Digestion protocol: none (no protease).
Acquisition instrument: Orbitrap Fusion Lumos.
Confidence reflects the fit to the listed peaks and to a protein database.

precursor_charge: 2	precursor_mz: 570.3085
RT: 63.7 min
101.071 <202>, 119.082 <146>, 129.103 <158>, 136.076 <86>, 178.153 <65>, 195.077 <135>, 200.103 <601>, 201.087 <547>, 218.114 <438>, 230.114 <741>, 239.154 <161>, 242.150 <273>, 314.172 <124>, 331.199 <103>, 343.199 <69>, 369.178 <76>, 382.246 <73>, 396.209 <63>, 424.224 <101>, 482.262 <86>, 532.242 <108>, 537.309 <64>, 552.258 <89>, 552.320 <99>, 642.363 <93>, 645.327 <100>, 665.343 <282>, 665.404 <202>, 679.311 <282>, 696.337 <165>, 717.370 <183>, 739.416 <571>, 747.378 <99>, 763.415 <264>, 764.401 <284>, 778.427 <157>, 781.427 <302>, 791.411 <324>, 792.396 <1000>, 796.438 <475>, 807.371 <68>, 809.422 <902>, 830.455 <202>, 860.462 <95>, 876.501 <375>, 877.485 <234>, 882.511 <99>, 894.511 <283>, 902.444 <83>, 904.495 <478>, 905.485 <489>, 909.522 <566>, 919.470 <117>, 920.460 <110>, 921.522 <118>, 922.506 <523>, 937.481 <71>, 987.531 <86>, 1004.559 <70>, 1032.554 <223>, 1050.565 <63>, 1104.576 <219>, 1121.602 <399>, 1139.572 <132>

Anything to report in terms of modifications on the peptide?
No, none to report.

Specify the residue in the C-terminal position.
Alanine (A)

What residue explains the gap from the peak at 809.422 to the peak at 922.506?
The separation is 113.084, consistent with leucine or isoleucine (L/I) at residue mass 113.084.

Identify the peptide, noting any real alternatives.
QEKYFLLQA
Chance of being right: 99%

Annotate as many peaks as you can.
y2 at 218.114; y3 at 331.199; y7 at 882.511; b5 at 696.337; b6 at 809.422; b7 at 922.506; b8 at 1050.565; y2-H2O at 200.103; y2-NH3 at 201.087; y3-NH3 at 314.172; b3-NH3 at 369.178; b4-NH3 at 532.242; b5-NH3 at 679.311; b6-H2O at 791.411; b6-NH3 at 792.396; b6-H2O++ at 396.209; b7-H2O at 904.495; b7-NH3 at 905.485; b8-H2O at 1032.554; a1 at 101.071; a2 at 230.114; a6 at 781.427; a7 at 894.511; internal LQ at 242.150; internal YFL at 424.224; internal YFLL at 537.309; internal KYFL at 552.320; imm(Y) at 136.076

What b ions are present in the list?
b5, b6, b7 and b8.